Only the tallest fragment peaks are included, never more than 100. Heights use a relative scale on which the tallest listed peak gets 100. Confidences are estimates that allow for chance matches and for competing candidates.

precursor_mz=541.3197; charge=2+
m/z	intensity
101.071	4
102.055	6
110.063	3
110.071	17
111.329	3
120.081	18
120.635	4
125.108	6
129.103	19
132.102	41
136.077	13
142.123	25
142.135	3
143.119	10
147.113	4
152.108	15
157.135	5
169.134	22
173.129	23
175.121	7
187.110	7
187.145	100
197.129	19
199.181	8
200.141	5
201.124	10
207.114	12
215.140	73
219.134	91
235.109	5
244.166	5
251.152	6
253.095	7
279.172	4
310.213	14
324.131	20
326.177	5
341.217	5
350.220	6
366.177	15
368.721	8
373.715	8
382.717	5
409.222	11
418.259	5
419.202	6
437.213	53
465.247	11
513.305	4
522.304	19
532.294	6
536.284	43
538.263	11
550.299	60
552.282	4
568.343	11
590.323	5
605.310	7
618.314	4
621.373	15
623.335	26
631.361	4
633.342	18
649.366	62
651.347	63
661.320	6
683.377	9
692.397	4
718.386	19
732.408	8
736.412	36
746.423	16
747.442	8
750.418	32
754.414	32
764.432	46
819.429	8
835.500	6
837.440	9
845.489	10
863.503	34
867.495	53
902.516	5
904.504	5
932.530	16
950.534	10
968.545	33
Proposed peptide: LTIADHLVSL
Confidence: 0.99
Also possible: -
Modifications: none
Intensity explained: 56%
Bond coverage: 9 of 9
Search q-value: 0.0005
From protein: Flagella accessory protein E (flaE, Q6LWN8)
Location: 90-99
Observed mass: 1080.625 Da
Specificity: one end was not made by the enzyme
Matched peaks: immonium H at 110.071, y1 at 132.102, int(VS) at 187.110, a2 at 187.145, b2-H2O at 197.129, y2-H2O at 201.124, b2 at 215.140, y2 at 219.134, int(HL) at 251.152, int(DH) at 253.095, b3-H2O at 310.213, int(ADH) at 324.131, b6++ at 326.177, int(HLV) at 350.220, int(DHL) at 366.177, b7-H2O++ at 373.715, b7++ at 382.717, int(IADH) at 437.213, int(DHLV) at 465.247, y5 at 568.343, b6-H2O at 633.342, b6 at 651.347, y6 at 683.377, b7-H2O at 746.423, y7 at 754.414, b7 at 764.432, a8 at 835.500, b8-H2O at 845.489, b8 at 863.503, y8 at 867.495, b9-H2O at 932.530, b9 at 950.534, y9 at 968.545

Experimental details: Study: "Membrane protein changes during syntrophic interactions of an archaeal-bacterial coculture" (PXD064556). Organisms in this study: Nitratidesulfovibrio vulgaris str. Hildenborough and Methanococcus maripaludis S2. The study examines how membrane proteins change when the methanogenic archaeon Methanococcus maripaludis grows in syntrophic coculture with the bacterium Desulfovibrio vulgaris. Monocultures of each partner and cocultures were grown anaerobically in CCMA medium to stationary phase, in 5 biological replicates each, and analysed by label-free proteomics. Sample details: treatment: monoculture; material: whole cells; medium: CCMA medium, anaerobic, 37 °C; time: stationary phase. The sample was digested using trypsin. The fragmentation method was HCD, and the measurements were made on Orbitrap Exploris 480.